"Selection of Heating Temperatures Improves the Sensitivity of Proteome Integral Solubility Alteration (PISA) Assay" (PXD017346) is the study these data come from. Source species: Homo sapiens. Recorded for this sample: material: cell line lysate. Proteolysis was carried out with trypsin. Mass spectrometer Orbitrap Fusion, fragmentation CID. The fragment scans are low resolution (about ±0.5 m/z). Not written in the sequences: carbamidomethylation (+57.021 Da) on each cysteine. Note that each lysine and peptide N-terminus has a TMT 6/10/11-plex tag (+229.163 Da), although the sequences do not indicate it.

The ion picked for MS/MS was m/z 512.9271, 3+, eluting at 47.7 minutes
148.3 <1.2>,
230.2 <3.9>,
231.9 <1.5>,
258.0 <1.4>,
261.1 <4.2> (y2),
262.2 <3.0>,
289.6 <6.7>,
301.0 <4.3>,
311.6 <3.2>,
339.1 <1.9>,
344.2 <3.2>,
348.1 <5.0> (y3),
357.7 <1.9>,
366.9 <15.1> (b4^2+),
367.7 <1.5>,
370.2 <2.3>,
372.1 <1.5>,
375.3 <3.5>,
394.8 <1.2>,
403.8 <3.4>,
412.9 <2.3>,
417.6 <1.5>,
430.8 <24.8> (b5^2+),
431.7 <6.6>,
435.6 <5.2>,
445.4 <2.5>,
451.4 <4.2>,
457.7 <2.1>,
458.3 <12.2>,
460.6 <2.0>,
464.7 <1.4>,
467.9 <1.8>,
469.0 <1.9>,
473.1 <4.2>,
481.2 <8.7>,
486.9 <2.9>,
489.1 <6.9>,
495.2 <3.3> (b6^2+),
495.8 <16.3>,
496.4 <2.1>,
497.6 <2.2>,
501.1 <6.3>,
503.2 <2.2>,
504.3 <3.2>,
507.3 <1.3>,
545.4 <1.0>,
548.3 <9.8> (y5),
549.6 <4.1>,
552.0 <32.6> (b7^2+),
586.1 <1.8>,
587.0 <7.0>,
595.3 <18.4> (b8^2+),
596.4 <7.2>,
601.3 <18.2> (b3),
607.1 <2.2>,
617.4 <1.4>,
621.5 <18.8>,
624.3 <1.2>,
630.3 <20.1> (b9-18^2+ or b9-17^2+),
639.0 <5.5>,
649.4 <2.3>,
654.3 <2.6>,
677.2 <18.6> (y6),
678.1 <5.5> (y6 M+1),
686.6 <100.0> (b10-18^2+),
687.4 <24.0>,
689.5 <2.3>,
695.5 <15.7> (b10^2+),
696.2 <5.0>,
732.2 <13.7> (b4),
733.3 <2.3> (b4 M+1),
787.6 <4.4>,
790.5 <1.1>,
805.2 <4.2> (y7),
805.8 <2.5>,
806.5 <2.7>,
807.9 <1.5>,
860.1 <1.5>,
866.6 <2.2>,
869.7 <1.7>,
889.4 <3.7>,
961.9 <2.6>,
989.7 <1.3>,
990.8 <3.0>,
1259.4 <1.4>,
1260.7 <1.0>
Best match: EELMQELSSLE, probability 90%
Elemental formula: C62[13C]4H110N13[15N]O25S
Explained intensity: 54%
Protein match: Lys-63-specific deubiquitinase BRCC36 (BRCC3, P46736)
Residues: 306-316
Species: Homo sapiens
Neutral mass: 1535.759 Da
Order not fixed by the main ion series: E1-L3